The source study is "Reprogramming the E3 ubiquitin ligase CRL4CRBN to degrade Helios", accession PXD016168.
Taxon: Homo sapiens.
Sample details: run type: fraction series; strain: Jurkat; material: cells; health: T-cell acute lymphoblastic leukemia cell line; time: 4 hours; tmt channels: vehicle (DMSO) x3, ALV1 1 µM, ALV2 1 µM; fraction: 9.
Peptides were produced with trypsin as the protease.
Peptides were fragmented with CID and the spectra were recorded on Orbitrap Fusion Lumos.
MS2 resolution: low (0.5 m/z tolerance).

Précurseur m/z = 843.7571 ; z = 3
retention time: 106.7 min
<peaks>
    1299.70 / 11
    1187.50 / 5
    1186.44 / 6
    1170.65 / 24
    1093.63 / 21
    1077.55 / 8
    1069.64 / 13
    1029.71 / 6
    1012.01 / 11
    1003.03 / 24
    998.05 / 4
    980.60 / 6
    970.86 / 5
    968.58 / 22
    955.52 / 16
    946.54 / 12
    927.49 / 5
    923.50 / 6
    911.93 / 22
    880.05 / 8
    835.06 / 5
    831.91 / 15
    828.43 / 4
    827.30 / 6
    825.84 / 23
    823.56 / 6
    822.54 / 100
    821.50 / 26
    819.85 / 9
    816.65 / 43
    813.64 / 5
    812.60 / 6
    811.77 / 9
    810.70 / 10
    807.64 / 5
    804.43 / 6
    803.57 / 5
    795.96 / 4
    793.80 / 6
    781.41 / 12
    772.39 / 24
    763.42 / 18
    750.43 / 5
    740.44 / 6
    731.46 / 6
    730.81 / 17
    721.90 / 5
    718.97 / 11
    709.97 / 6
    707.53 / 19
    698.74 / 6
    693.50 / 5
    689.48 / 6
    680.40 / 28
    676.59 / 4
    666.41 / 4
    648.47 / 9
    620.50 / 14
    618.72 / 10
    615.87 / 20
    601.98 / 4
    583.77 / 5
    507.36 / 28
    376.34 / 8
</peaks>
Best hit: [TMT6plex]-LGM[Oxidation]ESC[Carbamidomethyl]GIHETTFNSIMK[TMT6plex]
P(correct): 99%
Molecular formula: C102[13C]8H179N25[15N]2O34S3; Theoretical neutral mass: 2528.2479 Da; Bonds covered: 14 of 17; Precursor neutral mass: 2528.249 Da; Specificity: one end was not made by the enzyme; Residues whose order the peaks leave open: L1-E4
Peak assignments: 376.34 is y1 | 507.36 is y2 | 615.87 is b9++ | 618.72 is y14+++ | 620.50 is y3 | 680.40 is b10++ | 689.48 is y4-H2O | 707.53 is y4 | 718.97 is y10++ | 721.90 is b11-H2O++ | 730.81 is b11++ | 763.42 is b5 | 772.39 is b12-H2O++ | 781.41 is b12++ | 803.57 is y5-H2O | 821.50 is y5 | 911.93 is b14++ | 923.50 is b6 | 927.49 is y14++ | 946.54 is b15-H2O++ | 955.52 is b15++ | 968.58 is y6 | 980.60 is b7 | 1003.03 is b16-H2O++ | 1012.01 is b16++ | 1069.64 is y7 | 1077.55 is b17++ | 1093.63 is b8 | 1170.65 is y8 | 1299.70 is y9